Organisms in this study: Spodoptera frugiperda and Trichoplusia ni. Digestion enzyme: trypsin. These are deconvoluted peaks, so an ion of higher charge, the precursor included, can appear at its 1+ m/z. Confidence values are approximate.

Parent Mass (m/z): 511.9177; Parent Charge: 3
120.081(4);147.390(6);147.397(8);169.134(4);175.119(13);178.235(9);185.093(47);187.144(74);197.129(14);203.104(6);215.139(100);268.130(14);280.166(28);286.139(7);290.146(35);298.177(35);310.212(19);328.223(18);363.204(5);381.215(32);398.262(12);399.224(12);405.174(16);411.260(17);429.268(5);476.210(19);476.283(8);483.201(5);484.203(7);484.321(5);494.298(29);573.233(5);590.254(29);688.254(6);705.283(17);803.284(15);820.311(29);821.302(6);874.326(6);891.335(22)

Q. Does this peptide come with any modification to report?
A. No, there is none to report.

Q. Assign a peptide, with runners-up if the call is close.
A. TLLTTLADDNADDR [high, 99%]

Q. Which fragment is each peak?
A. 175.119: y1+, 290.146: y2+, 405.174: y3+, 476.210: y4+, 590.254: y5+, 705.283: y6+, 820.311: y7+, 891.335: y8+, 215.139: b2+, 328.223: b3+, 429.268: b4+, 573.233: y5-NH3+, 688.254: y6-NH3+, 803.284: y7-NH3+, 874.326: y8-NH3+, 197.129: b2-H2O+, 310.212: b3-H2O+, 411.260: b4-H2O+, 187.144: a2+, 185.093: int. TT-H2O, 203.104: int. TT